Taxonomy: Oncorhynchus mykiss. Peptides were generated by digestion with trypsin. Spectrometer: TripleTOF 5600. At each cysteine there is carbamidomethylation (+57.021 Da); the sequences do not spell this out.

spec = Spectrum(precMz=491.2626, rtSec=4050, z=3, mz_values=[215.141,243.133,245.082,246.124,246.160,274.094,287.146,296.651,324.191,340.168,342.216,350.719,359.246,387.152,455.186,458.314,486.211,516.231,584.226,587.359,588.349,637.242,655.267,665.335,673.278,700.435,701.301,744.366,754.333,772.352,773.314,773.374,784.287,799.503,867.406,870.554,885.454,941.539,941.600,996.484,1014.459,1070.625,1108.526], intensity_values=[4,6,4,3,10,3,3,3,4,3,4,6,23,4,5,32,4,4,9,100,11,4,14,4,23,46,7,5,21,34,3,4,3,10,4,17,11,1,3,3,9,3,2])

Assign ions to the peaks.
y5 (587.359), y6 (700.435), b9 (772.352), y4 (458.314), b8 (673.278), y3 (359.246), b9-H2O (754.333), y8 (870.554), b8-H2O (655.267), y7 (799.503), y2 (246.160), b7-H2O (584.226), b11 (1014.459), internal IE (243.133), y6 2+ (350.719), internal IE-CO (215.141), y3-NH3 (342.216), internal DEAA (387.152), b10-H2O (867.406), y9 (941.600), b11-H2O (996.484), y10 (1070.625)

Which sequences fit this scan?
1) GAGTDEAAVIEVLAR: 99%

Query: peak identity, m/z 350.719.
The ion y6 2+ accounts for m/z 350.719: the last 6 residues (IEVLAR), charge 2+.

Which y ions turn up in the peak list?
y2, y3, y4, y5, y6, y7, y8, y9 and y10.